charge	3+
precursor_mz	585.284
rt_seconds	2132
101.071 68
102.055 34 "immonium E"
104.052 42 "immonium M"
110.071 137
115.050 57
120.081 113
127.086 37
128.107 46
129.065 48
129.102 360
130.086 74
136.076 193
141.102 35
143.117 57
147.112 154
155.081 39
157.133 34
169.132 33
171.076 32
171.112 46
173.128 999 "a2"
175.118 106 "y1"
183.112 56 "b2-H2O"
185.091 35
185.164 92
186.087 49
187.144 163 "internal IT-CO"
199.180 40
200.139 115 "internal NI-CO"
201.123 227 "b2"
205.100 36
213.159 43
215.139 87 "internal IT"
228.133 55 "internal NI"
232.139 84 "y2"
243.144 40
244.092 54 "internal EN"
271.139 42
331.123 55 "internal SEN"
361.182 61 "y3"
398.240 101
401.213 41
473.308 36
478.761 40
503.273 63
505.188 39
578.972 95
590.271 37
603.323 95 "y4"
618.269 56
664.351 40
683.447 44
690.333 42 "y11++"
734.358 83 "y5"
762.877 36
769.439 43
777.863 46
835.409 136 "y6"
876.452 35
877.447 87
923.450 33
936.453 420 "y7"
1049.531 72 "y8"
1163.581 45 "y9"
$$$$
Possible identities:
#1 SISSSENITTMK(gg)EGR 99%
PTMs: a diglycine remnant of ubiquitin on K12; Formula: C69H120N22O29S; Calculated mass: 1752.8312 Da; Matched intensity: 52%; Bond coverage: 11 of 14; Measured neutral mass: 1752.830 Da; Residues whose order the peaks leave open: S1-I2, S5-E6

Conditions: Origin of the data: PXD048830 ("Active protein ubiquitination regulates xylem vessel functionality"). Sample source (organism): Arabidopsis thaliana. Sample conditions: material: seedling; treatment: dexamethasone (DEX); dose: 10 uM; time: 6 h; medium: Murashige and Skoog medium; extract: ubiquitin remnant (K-ε-GG) peptide immunoprecipitation. Proteins were proteolysed with trypsin. Fragmentation by HCD; spectra measured on Q Exactive Plus.